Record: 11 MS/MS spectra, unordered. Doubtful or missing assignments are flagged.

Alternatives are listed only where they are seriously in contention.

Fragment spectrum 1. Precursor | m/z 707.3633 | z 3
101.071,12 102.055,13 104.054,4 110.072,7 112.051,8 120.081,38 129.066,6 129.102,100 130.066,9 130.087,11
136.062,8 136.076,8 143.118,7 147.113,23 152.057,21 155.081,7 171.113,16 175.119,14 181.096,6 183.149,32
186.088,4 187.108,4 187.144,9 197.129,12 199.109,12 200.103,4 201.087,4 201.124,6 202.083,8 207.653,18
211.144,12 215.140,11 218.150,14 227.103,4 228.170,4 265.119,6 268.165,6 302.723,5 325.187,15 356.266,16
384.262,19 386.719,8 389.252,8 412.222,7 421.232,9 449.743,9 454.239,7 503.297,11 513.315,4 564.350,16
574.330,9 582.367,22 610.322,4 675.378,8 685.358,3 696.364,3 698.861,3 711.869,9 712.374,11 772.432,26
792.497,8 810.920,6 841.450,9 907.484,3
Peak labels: 147.113 [y1 +K], 389.252 [y4 +GGK], 503.297 [y5 +N], 574.330 [y6 +A], 675.378 [y7 +T], 772.432 [y8 +P], 386.719 [y8(2+)], 228.170 [b2 +KV], 384.262 [b4 +GV], 582.367 [b6 +PT], 792.497 [b8 +PI], 129.102 [y1-18], 130.087 [y1-17], 841.450 [y9-98], 421.232 [y9-98(2+)], 211.144 [b2-17], 268.165 [b3-17], 564.350 [b6-18], 356.266 [a4], 325.187 [int(PIN)], 412.222 [int(PINS)], 610.322 [int(PTPINS)]
Sequence: KVGVPTPINSSTS[+79.9663]PTANGGKK
Est. probability: 0.95
Matched intensity: 47%
Order not shown by the fragments: K1-V2, G3-V4, P5-T6, P7-I8, N9-S13, G18-K20

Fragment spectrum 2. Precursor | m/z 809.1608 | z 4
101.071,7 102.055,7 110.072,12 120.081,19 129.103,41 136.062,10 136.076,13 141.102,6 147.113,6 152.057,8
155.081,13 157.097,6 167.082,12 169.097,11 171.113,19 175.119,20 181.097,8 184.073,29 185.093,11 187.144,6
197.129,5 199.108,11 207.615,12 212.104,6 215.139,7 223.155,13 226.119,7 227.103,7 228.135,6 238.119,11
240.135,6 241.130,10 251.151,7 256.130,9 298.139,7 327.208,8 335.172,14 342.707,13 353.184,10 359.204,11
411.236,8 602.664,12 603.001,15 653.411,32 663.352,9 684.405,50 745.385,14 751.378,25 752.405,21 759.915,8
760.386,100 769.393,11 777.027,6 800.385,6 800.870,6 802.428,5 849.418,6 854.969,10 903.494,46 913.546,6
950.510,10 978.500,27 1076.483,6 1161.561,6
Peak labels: 175.119 [y1 +R], 684.405 [y6], 342.707 [y6(2+)], 913.546 [y8 +TK], 854.969 [y16(2+)], 903.494 [y17(2+) +P], 602.664 [y17(3+)], 1076.483 [b9], 241.130 [b2-17], 752.405 [b7-98], 978.500 [b9-98], 238.119 [int(GPT-18)], 256.130 [int(GPT)], 298.139 [int(PAE)], 353.184 [int(PGPT)], 102.055 [imm(E)], 603.001 [y17(3+) 13C]
Sequence: TRPNTLS[+79.9663]PEPGPTPPTSNPAEVTKPPTLTR
Est. probability: 0.45
Alternative assignments: TRPNT[+79.9663]LSPEPGPTPPTSNPAEVTKPPTLTR (prob. 0.10); another sequence or form (prob. 0.45)

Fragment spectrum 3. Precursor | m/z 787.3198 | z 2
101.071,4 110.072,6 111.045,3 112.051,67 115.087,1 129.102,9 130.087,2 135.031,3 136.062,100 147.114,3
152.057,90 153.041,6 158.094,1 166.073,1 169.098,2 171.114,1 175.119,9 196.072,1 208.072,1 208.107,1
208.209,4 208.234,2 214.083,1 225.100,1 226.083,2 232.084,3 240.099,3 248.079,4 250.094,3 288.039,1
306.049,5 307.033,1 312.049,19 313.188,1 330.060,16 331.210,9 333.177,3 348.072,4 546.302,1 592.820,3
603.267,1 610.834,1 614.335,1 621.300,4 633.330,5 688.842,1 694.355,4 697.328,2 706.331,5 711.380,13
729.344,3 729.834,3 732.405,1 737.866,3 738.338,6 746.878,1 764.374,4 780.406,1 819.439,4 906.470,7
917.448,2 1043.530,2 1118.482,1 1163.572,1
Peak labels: 175.119 [y1 +R], 546.302 [y6], 633.330 [y7 +S], 732.405 [y8 +V], 819.439 [y9 +S], 906.470 [y10 +S], 1043.530 [y11 +H], 158.094 [y1-17], 621.300 [y13-18(2+)], 738.338 [p-98(2+)], 110.072 [imm(H)]
Sequence: S[+79.9663]M[+15.9949]SEHSSVSGGGLSR
Est. probability: 0.70
Alternative assignments: SM[+15.9949]S[+79.9663]EHSSVSGGGLSR (prob. 0.20)

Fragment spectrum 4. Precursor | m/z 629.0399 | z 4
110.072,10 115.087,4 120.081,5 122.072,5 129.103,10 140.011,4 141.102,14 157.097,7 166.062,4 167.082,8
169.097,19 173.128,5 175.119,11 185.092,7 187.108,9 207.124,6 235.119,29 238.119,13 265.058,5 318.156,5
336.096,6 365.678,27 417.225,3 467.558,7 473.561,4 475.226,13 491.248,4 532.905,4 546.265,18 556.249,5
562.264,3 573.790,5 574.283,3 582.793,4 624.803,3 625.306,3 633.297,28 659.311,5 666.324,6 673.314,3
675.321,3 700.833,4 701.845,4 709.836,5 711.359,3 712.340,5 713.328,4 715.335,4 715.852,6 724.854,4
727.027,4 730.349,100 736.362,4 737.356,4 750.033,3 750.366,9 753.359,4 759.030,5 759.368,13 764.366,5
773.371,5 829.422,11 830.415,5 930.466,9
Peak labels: 175.119 [y1 +R], 475.226 [y5], 238.119 [y5(2+)], 546.265 [y6 +A], 633.297 [y7 +S], 730.349 [y8 +P], 365.678 [y8(2+)], 829.422 [y9 +V], 930.466 [y10 +T], 582.793 [y12(2+) +PH], 711.359 [y14(2+) +KE], 169.097 [b2 +AP], 336.096 [b3 +S[+79.9663]], 712.340 [y8-18], 713.328 [y8-17], 573.790 [y12-18(2+)], 574.283 [y12-17(2+)], 141.102 [a2], 157.097 [int(PS-28)], 167.082 [int(PS-18)], 185.092 [int(PS)], 207.124 [int(PH-28)], 235.119 [int(PH)], 265.058 [int(PS[+79.9663])], 110.072 [imm(H)]
Sequence: APS[+79.9663]PSRTEGEKEPHTVPSAGGGER
Est. probability: 0.80
Alternative assignments: APSPS[+79.9663]RTEGEKEPHTVPSAGGGER (prob. 0.05); another sequence or form (prob. 0.15)

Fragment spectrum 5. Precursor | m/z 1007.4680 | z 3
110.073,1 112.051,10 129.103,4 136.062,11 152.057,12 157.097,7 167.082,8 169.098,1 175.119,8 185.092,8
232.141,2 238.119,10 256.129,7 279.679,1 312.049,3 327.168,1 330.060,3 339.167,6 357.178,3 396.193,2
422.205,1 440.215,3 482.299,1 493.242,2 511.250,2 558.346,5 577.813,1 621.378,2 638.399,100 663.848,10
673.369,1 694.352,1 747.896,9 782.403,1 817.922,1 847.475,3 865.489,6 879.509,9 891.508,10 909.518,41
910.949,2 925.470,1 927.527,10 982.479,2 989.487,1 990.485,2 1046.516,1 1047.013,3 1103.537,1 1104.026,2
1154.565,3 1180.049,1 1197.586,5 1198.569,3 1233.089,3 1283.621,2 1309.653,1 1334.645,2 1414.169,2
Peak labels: 175.119 [y1 +R], 558.346 [y4 +NIR], 279.679 [y4(2+)], 673.369 [y5 +D], 663.848 [y12(2+)], 747.896 [y14(2+) +PA], 185.092 [b2 +PS], 256.129 [b3 +A], 357.178 [b4 +T], 577.813 [y10-18(2+)], 1309.653 [y12-17], 782.403 [y15-98(2+)], 817.922 [y16-98(2+)], 925.470 [y19-98(2+)], 982.479 [y20-98(2+)], 1046.516 [y22-98(2+)], 1103.537 [y23-98(2+)], 1197.586 [y25-98(2+)], 1233.089 [y26-98(2+)], 1283.621 [y27-98(2+)], 167.082 [b2-18], 238.119 [b3-18], 339.167 [b4-18], 440.215 [b5-18], 511.250 [b6-18], 157.097 [a2]
Sequence: PSATTASTNGANGASAS[+79.9663]PAPGNLSANDNIRR
Est. probability: 0.99
Matched intensity: 30%
Order not shown by the fragments: P1-S2, T5-S17, P18-A19, P20-N26, N28-R30

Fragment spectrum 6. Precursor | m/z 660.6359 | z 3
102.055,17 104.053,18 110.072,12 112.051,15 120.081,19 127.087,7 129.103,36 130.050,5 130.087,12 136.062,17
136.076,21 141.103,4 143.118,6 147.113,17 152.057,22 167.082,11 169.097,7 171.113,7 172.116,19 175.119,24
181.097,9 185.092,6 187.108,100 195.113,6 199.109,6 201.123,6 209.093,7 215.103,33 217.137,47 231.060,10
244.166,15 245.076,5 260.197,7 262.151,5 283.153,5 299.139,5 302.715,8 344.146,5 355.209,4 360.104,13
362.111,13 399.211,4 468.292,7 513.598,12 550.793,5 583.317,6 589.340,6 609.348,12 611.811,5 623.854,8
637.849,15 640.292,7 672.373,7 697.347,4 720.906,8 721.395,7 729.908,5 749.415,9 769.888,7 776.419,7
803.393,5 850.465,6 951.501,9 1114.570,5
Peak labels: 147.113 [y1 +K], 260.197 [y2 +I], 468.292 [y4 +AH], 583.317 [y5 +D], 215.103 [b2 +DV], 344.146 [b3 +E], 129.103 [y1-18], 130.087 [y1-17], 589.340 [y11-98(2+)], 769.888 [y14-98(2+)], 187.108 [a2], 362.111 [int(PPS[+79.9663])], 102.055 [imm(E)], 110.072 [imm(H)]
Sequence: DVEPPS[+79.9663]PTAS[+79.9663]KKDAHIK
Est. probability: 0.65
Alternative assignments: DVEPPS[+79.9663]PT[+79.9663]ASKKDAHIK (prob. 0.25)

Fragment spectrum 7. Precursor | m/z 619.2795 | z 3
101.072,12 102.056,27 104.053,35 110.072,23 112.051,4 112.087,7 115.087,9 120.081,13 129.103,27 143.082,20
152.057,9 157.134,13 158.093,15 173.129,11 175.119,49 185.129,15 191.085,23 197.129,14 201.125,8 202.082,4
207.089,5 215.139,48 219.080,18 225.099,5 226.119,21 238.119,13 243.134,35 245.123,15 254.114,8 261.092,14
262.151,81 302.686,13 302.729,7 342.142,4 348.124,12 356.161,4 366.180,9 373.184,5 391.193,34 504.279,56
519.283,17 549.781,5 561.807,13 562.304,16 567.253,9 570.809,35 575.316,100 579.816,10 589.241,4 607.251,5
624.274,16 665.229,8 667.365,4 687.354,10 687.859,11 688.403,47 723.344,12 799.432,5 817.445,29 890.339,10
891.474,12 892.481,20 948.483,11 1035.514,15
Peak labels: 175.119 [y1 +R], 262.151 [y2 +S], 391.193 [y3 +E], 504.279 [y4 +L], 575.316 [y5 +A], 688.403 [y6 +I], 817.445 [y7 +E], 948.483 [y8 +M], 1035.514 [y9 +S], 202.082 [b2 +SN], 665.229 [b6], 158.093 [y1-17], 245.123 [y2-17], 373.184 [y3-18], 799.432 [y7-18], 342.142 [b4-98], 567.253 [b6-98], 624.274 [b7-98], 723.344 [b8-98], 890.339 [b9-18], 157.134 [int(IA-28)], 185.129 [int(IA)], 191.085 [int(SM-28)], 215.139 [int(EI-28)], 219.080 [int(SM)], 226.119 [int(PQ)], 243.134 [int(EI)], 261.092 [int(ME)], 348.124 [int(SME)], 101.072 [imm(Q)], 102.056 [imm(E)], 104.053 [imm(M)], 112.087 [imm(R-17)]
Sequence: SNT[+79.9663]GPQGVSMEIALESR
Est. probability: 0.85
Alternative assignments: S[+79.9663]NTGPQGVSMEIALESR (prob. 0.15)
Matched intensity: 69%
Order not shown by the fragments: S1-N2, T3-Q6, G7-V8

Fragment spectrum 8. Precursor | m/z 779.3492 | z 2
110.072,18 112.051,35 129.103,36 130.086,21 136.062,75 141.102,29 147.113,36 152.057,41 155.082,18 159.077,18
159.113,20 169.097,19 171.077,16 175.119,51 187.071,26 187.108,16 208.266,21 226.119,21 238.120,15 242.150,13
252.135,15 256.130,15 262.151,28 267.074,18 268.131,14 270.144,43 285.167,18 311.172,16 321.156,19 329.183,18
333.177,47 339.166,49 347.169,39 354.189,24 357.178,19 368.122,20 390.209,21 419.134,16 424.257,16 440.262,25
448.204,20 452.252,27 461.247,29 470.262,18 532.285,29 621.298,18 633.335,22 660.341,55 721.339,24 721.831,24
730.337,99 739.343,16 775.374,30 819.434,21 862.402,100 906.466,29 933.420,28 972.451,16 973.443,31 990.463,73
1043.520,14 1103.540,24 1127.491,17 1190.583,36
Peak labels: 175.119 [y1 +R], 262.151 [y2 +S], 390.209 [y3 +Q], 461.247 [y4 +A], 532.285 [y5 +A], 660.341 [y6 +Q], 775.374 [y7 +D], 862.402 [y8 +S], 990.463 [y9 +Q], 1103.540 [y10 +L], 1190.583 [y11 +S], 267.074 [b2 +S[+79.9663]V], 368.122 [b3 +T], 972.451 [y9-18], 973.443 [y9-17], 169.097 [b2-98], 270.144 [b3-98], 357.178 [b4-98], 470.262 [b5-98], 311.172 [int(SLQ-18)], 329.183 [int(SLQ)]
Sequence: S[+79.9663]VTSLQSDQAAQSR
Est. probability: 0.70
Alternative assignments: SVT[+79.9663]SLQSDQAAQSR (prob. 0.30)

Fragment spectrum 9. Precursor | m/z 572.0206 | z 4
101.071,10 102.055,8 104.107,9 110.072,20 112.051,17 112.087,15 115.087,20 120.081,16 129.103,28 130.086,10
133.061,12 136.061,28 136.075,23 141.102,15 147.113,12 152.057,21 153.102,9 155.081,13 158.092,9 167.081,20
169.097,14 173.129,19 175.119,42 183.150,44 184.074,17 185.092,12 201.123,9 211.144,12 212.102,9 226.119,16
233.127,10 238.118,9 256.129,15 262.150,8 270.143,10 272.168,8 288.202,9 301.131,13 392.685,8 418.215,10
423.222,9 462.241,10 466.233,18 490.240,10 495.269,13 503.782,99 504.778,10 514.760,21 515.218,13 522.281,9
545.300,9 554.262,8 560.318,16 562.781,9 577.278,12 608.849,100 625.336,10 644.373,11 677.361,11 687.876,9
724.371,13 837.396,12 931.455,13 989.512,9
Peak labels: 175.119 [y1 +R], 272.168 [y2 +P], 625.336 [y5 +PQQ], 503.782 [y8(2+) +PQR], 560.318 [y9(2+) +L], 608.849 [y10(2+) +P], 644.373 [y11(2+) +A], 687.876 [y12(2+) +S], 554.262 [y19(4+)], 158.092 [y1-17], 989.512 [y8-17], 495.269 [y8-17(2+)], 212.102 [b3-98], 462.241 [b5-98], 115.087 [a2], 238.118 [int(PSA-18)], 256.129 [int(PSA)], 101.071 [imm(Q)], 110.072 [imm(H)], 112.087 [imm(R-17)]
Sequence: AAS[+79.9663]HLSS[+79.9663]PSAPLPQRPQQPR
Est. probability: 0.60
Alternative assignments: AASHLS[+79.9663]S[+79.9663]PSAPLPQRPQQPR (prob. 0.20); AAS[+79.9663]HLS[+79.9663]SPSAPLPQRPQQPR (prob. 0.15)

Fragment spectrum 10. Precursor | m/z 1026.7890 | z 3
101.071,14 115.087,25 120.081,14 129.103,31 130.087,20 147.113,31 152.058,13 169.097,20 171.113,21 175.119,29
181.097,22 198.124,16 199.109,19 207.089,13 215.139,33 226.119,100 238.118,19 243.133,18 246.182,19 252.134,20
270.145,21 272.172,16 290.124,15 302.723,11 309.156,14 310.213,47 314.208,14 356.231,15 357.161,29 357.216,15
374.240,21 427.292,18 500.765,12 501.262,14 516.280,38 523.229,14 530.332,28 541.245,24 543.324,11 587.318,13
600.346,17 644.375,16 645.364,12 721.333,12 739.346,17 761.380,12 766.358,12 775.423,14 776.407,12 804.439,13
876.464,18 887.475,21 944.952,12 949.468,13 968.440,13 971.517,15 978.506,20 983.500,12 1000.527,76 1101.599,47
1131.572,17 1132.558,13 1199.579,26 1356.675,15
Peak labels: 147.113 [y1 +K], 246.182 [y2 +V], 374.240 [y3 +Q], 530.332 [y5 +GV], 644.375 [y6 +N], 775.423 [y7 +M], 1000.527 [y9 +PQ], 500.765 [y9(2+)], 1131.572 [y10 +M], 1356.675 [y12 +PQ], 243.133 [b2 +LE], 129.103 [y1-18], 130.087 [y1-17], 356.231 [y3-18], 357.216 [y3-17], 983.500 [y9-17], 215.139 [a2], 252.134 [int(APT-18)], 270.145 [int(APT)], 357.161 [int(PQM)], 101.071 [imm(Q)], 501.262 [y9(2+) 13C]
Sequence: LEDDGPTSAPTPATMGT[+79.9663]PQMPQMNGVQVK
Est. probability: 0.55
Alternative assignments: LEDDGPTSAPT[+79.9663]PATMGTPQMPQMNGVQVK (prob. 0.15); LEDDGPTSAPTPAT[+79.9663]MGTPQMPQMNGVQVK (prob. 0.05); LEDDGPTS[+79.9663]APTPATMGTPQMPQMNGVQVK (prob. 0.05); another sequence or form (prob. 0.20)

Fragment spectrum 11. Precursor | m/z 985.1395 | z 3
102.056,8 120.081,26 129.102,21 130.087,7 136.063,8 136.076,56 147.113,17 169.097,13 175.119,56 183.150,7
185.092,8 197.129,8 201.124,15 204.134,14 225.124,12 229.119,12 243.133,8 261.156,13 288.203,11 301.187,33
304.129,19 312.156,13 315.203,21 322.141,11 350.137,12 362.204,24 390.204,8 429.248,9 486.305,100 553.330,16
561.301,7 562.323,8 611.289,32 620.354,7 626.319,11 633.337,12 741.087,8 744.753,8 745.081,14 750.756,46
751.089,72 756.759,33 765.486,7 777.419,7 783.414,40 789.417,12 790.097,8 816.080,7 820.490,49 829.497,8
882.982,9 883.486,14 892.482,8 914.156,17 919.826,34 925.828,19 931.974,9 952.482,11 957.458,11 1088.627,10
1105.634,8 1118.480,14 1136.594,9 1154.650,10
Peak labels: 175.119 [y1 +R], 288.203 [y2 +L], 486.305 [y4 +PT], 322.141 [b3 +ASY], 1105.634 [y10-98], 553.330 [y10-98(2+)], 820.490 [y16-98(2+)], 304.129 [b3-18], 1118.480 [b12-98], 952.482 [p-98(3+)], 350.137 [int(YAD)], 136.076 [imm(Y)]
Sequence: ASYADPGSGRSS[+79.9663]PGPLAVPSRPVT[+79.9663]PTLR
Est. probability: 0.35
Alternative assignments: ASYADPGSGRSS[+79.9663]PGPLAVPS[+79.9663]RPVTPTLR (prob. 0.05); ASYADPGS[+79.9663]GRSSPGPLAVPSRPVT[+79.9663]PTLR (prob. 0.05); another sequence or form (prob. 0.55)

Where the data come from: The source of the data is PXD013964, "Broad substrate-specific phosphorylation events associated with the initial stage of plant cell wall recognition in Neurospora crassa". Organism of origin: Neurospora crassa. The protease here was trypsin. For these measurements the instrument was Q Exactive.